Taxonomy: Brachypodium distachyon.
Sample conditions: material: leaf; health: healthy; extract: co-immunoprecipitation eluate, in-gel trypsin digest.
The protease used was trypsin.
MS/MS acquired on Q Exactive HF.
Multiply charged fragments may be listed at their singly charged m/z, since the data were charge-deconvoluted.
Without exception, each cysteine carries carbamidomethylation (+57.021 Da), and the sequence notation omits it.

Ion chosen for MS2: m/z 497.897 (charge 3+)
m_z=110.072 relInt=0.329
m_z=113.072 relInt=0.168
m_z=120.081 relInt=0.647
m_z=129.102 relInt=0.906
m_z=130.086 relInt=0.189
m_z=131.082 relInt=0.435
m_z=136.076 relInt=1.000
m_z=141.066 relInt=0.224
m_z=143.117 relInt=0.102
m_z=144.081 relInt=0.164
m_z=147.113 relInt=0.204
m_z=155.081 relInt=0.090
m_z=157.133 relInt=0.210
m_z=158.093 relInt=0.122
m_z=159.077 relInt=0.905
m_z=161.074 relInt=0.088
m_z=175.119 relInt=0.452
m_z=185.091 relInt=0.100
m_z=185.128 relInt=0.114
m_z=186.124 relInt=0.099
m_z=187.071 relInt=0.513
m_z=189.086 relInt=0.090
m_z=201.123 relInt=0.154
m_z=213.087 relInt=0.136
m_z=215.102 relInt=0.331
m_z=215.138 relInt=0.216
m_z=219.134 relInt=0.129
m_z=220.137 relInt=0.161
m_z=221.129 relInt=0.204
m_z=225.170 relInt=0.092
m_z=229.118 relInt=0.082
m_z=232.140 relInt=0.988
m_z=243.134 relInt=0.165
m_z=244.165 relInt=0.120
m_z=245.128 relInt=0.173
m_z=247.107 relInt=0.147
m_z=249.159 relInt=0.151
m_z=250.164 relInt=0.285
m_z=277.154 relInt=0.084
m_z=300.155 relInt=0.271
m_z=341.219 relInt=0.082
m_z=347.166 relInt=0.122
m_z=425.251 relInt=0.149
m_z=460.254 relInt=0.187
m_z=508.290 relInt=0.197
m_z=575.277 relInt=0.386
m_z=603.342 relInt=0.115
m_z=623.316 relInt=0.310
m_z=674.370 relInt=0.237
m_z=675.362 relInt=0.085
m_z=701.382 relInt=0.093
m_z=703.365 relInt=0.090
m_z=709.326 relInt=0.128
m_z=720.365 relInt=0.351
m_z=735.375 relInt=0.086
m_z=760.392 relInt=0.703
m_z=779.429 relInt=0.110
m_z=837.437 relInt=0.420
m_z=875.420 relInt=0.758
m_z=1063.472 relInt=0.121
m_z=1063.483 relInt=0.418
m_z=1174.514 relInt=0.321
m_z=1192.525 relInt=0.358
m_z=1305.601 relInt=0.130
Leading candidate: DAIEGMN(+0.98)GKDLDGR
P(correct): 0.99
Other contenders: n/a
Elemental formula: C59H98N18O25S; Bonds covered: 11 of 13; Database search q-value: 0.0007; Protein match: RRM domain-containing protein (LOC100842305, I1GPP5); Protein positions: 62-75; Taxon: Brachypodium distachyon; Observed mass: 1490.669 Da; Residues the ladder does not order: D1-A2, G5-M6
Ion assignments: [(158.09, "y_1-NH3"), (159.08, "a_2"), (175.12, "y_1"), (187.07, "b_2"), (232.14, "y_2"), (300.16, "b_3"), (347.17, "y_3"), (460.25, "y_4"), (575.28, "y_5"), (703.37, "y_6"), (760.39, "y_7"), (875.42, "y_8"), (1063.48, "y_10"), (1174.51, "y_11-H2O"), (1192.53, "y_11"), (1305.60, "y_12")]